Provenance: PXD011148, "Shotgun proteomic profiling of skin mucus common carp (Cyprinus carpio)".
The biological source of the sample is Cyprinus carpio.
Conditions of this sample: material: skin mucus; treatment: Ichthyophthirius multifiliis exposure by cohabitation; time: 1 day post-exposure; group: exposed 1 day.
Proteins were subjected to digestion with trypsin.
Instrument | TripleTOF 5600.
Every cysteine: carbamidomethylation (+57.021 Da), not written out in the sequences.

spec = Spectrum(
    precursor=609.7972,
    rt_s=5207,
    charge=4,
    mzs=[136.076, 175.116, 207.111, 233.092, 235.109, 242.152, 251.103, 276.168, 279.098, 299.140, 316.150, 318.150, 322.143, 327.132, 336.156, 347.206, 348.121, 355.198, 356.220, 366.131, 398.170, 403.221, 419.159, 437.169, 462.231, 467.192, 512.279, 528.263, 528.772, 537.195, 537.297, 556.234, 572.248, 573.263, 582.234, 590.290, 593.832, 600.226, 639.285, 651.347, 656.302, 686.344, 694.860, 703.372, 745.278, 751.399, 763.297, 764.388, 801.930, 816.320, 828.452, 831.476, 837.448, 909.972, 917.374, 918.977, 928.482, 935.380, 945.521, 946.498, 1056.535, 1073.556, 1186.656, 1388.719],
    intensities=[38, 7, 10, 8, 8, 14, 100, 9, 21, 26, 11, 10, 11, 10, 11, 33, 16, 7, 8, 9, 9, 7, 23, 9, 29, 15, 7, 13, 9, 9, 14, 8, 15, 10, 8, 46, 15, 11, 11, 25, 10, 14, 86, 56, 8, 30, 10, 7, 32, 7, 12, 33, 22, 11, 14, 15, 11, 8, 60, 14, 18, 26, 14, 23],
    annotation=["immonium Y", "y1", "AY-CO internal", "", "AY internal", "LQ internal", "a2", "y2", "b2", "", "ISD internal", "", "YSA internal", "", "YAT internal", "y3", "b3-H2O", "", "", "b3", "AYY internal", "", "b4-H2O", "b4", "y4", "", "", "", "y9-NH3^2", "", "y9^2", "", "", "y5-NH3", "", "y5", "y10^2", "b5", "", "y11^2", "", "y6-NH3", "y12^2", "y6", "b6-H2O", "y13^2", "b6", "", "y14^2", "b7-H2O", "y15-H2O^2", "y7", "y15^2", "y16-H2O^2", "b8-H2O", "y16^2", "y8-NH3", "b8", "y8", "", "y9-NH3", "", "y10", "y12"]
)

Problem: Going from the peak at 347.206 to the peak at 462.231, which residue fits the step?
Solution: Observed difference: 115.025. Matching residue: aspartate (D). Residue mass: 115.027.

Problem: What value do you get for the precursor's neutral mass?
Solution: In daltons, 2435.160, from (m/z − 1.00728) × 4.

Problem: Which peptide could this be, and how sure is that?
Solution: DYSAYYATISDLQNKIQDATR, 99%

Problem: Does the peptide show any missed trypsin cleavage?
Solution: The sequence shows 1: after K15.

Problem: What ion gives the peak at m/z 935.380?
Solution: The peak at m/z 935.380 comes from b8, that is, the first 8 residues (DYSAYYAT), charge 1+.

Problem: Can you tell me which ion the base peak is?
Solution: The peak at m/z 251.103 belongs to a2, i.e. the first 2 residues (DY), charge 1+, minus CO.

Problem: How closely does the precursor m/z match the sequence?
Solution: Computed m/z 609.7974, giving -0.3 ppm error.